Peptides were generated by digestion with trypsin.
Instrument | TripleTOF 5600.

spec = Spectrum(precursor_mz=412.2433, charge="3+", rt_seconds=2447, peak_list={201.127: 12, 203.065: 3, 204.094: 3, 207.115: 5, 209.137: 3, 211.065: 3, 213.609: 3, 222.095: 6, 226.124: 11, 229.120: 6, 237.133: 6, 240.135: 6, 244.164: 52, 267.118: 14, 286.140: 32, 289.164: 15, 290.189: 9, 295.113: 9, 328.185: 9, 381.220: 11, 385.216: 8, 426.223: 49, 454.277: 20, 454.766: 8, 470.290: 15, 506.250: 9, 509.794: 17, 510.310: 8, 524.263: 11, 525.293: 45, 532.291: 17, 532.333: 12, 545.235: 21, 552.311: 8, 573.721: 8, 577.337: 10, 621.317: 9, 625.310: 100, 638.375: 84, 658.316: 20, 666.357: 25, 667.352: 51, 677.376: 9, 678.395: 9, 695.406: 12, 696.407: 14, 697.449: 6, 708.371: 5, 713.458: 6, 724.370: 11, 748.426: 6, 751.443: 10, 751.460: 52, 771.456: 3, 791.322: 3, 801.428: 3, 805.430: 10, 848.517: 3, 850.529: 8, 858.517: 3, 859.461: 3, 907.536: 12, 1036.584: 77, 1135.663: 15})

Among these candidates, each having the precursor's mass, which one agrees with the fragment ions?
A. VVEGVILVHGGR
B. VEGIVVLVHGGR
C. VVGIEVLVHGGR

A
The b and y ion matches total 11 for A, 7 for B and 6 for C.

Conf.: 0.90
Identified fragments:
| m/z | ion |
|---|---|
| 289.164 | y3 |
| 426.223 | y4 |
| 525.293 | y5 |
| 638.375 | y6 |
| 751.460 | y7 |
| 850.529 | y8 |
| 907.536 | y9 |
| 454.277 | y9++ |
| 1036.584 | y10 |
| 1135.663 | y11 |
| 328.185 | b3 |
| 509.794 | y10-H2O++ |
| 286.140 | int VEG |